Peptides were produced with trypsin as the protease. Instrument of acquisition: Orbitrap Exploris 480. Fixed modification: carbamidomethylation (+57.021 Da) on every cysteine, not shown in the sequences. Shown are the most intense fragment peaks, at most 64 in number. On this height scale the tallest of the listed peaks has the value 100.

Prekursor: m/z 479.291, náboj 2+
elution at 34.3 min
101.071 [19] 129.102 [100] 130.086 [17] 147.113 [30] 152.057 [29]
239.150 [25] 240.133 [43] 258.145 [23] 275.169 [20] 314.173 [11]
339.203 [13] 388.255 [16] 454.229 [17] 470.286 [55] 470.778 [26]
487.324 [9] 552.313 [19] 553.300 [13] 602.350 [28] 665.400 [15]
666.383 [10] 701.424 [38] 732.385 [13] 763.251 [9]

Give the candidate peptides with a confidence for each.
QKVDVIQK
Chance of being right: 0.99
Other candidates: none

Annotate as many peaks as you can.
a1 101.07, y1-H2O 129.10, y1-NH3 130.09, y1 147.11, b2-H2O 239.15, b2-NH3 240.13, y2-NH3 258.15, y2 275.17, int(VDV) 314.17, b3-NH3 339.20, y3 388.26, b4-NH3 454.23, prec-H2O^2 470.29, prec-NH3^2 470.78, y4 487.32, b5-H2O 552.31, b5-NH3 553.30, y5 602.35, b6-H2O 665.40, b6-NH3 666.38, y6 701.42

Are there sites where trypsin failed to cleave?
missed=1; after K2.

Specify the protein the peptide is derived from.
Large ribosomal subunit protein uL4m (YML6, P51998), residues 241 to 248.